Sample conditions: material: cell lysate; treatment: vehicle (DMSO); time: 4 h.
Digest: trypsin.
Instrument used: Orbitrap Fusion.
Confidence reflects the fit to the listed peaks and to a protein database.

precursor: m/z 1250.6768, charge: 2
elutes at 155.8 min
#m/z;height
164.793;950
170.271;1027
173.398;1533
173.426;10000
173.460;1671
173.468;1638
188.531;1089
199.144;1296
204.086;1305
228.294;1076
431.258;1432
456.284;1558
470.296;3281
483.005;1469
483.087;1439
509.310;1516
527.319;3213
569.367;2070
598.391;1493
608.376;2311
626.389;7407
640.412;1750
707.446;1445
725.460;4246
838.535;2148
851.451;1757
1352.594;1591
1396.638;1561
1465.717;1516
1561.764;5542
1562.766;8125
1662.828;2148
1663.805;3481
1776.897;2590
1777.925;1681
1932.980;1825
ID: VVVTGLGVITPIGNDVDSFWNGIK
Reliability: probable, 90%
Modifications: none; Cleavages seen: 9 of 23; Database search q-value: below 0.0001; Protein match: 3-oxoacyl-[acyl-carrier-protein] synthase 2 (fabF, C0CVZ1); Organism: [Clostridium] asparagiforme; Neutral mass: 2499.339 Da; Order taken from the database: V3-G5, P11-D17, S18-W20, N21-K24
Annotation:
* 199.144 = b2
* 431.258 = y4
* 456.284 = b5
* 569.367 = b6
* 598.391 = a7
* 608.376 = b7-H2O
* 626.389 = b7
* 707.446 = b8-H2O
* 725.460 = b8
* 838.535 = b9
* 851.451 = y7
* 1561.764 = y14
* 1562.766 = y14 13C
* 1662.828 = y15